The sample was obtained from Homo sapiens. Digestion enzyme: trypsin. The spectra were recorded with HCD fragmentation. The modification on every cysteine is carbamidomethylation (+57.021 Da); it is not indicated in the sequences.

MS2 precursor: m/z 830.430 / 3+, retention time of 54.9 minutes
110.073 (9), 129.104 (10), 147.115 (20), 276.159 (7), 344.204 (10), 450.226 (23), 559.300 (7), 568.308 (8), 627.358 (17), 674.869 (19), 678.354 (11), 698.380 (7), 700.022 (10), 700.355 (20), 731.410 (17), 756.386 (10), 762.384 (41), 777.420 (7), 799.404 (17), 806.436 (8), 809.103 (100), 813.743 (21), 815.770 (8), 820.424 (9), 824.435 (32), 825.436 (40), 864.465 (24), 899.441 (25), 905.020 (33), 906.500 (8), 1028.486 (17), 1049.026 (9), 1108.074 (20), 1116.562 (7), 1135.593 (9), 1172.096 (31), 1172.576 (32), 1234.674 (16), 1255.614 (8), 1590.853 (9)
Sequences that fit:
- GSLSAMRFLTAVNLEHPEM[Oxidation]LEK 90%
Mods: oxidation on M19; Matched intensity: 65%; Backbone bonds with an ion: 10 of 21; Protein match: Glutathione S-transferase kappa 1 (GSTK1, Q9Y2Q3); Position in protein: 95-116; Species: Homo sapiens; Observed mass: 2488.268 Da
Identified fragments: {"Imm-H": 110.07, "y1-H2O": 129.10, "y1": 147.12, "y2": 276.16, "y7++": 450.23, "b11-H2O++": 559.30, "b11++": 568.31, "b13++": 674.87, "y6-CH4SO": 698.38, "b14++": 731.41, "y6": 762.38, "parent-CH4SO+++": 809.10, "y14++": 820.42, "parent-H2O+++": 824.44, "b16++": 864.47, "y7": 899.44, "y8": 1028.49, "y19-NH3++": 1108.07, "y19++": 1116.56, "b11": 1135.59, "b21++": 1172.10, "b12": 1234.67, "y10": 1255.61, "b15": 1590.85}